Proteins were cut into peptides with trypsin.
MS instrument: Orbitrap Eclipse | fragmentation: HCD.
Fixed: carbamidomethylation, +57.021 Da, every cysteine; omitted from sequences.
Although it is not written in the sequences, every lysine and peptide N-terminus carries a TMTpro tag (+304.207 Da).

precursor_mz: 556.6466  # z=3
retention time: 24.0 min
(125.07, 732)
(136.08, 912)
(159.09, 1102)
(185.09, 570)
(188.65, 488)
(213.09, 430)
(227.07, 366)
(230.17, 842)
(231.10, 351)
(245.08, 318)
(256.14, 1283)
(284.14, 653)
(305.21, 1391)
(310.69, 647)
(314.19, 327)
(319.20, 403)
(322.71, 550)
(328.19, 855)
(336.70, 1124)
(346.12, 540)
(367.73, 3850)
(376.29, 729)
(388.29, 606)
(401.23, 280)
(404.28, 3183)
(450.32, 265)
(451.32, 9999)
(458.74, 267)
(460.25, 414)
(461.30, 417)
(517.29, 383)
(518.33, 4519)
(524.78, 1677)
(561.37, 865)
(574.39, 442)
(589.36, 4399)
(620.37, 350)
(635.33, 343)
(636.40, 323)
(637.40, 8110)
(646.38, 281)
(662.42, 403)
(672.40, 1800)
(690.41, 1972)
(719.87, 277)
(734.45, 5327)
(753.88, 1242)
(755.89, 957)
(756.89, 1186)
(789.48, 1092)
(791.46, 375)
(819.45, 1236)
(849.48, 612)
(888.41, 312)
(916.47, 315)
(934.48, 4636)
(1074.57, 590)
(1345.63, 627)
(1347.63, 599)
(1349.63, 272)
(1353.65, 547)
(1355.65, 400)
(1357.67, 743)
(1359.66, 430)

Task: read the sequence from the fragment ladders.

With m/z 556.6466 and charge 3+, the precursor has a neutral mass of 1666.918 Da.

y-ion ladder, read starting at the C-terminus, from H2O plus a proton (19.018):
y1 451.32: +432.30 = K(+304.21)
y2 637.40: +186.08 = W
y3 734.45: +97.05 = P
y4 849.48: +115.03 = D
Subtract the last y ion from the whole peptide (MH+): 818.45 = a gap that this step does not resolve

b fragments, read from the N-terminus, starting with one proton (1.007):
b1 404.28: +403.27 = V with the terminal +304.21
b2 518.33: +114.05 = N
b3 589.36: +71.03 = A
b4 690.41: +101.05 = T
b5 819.45: +129.04 = E
b6 934.48: +115.03 = D
What remains between the final b ion and the whole peptide (MH+, less water)? 715.43 = a gap that this step does not resolve

Answer: the peptide is VNATEDPWK, with calculated mass 1666.918 Da.

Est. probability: 99%
Fragment ions:
m/z 451.32: y1+
m/z 637.40: y2+
m/z 319.20: y2++
m/z 734.45: y3+
m/z 367.73: y3++
m/z 849.48: y4+
m/z 404.28: b1+
m/z 518.33: b2+
m/z 589.36: b3+
m/z 690.41: b4+
m/z 819.45: b5+
m/z 934.48: b6+
m/z 620.37: y2-NH3+
m/z 310.69: y2-NH3++
m/z 672.40: b4-H2O+
m/z 916.47: b6-H2O+
m/z 376.29: a1+
m/z 561.37: a3+
m/z 662.42: a4+
m/z 791.46: a5+
m/z 185.09: int. DP-CO
m/z 213.09: int. DP
m/z 227.07: int. ED-H2O
m/z 231.10: int. TE
m/z 245.08: int. ED
m/z 256.14: int. PW-CO
m/z 284.14: int. PW
m/z 346.12: int. TED
m/z 159.09: immonium W
m/z 305.21: cleaved tag